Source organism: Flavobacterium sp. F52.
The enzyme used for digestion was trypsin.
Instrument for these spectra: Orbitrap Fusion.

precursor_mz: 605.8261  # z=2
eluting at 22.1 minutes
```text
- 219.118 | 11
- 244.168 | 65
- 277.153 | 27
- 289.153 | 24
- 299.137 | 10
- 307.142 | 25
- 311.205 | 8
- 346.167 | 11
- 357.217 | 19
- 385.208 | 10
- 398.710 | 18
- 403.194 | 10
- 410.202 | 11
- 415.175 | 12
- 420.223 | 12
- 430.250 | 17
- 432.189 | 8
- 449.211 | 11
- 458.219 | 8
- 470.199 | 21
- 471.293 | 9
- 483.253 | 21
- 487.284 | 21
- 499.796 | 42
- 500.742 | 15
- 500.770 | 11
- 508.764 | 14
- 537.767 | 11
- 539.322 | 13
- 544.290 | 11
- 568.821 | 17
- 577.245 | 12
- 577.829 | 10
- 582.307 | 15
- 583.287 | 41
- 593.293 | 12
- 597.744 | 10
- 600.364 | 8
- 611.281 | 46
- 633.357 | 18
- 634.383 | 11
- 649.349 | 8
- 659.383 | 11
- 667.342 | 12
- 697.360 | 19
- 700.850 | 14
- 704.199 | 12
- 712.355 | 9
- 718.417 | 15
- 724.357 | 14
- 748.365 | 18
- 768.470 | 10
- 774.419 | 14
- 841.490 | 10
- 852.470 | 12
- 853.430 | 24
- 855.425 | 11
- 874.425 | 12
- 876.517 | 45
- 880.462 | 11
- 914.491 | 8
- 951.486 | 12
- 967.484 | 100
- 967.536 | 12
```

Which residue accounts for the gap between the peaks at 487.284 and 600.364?
A gap of 113.080 fits leucine or isoleucine (L/I), residue mass 113.084.

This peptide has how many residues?
Peptide length = 11 residues.

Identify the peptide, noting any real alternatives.
1. GGGYYLIKDPK, secure

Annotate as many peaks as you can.
| m/z | ion |
|---|---|
| 967.484 | b9 |
| 244.168 | y2 |
| 611.281 | b6 |
| 876.517 | y7 |
| 583.287 | a6 |
| 487.284 | y4 |
| 430.250 | y7-NH3^2 |
| 724.357 | b7 |
| 852.470 | b8 |
| 600.364 | y5 |

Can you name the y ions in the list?
y2, y4, y5 and y7.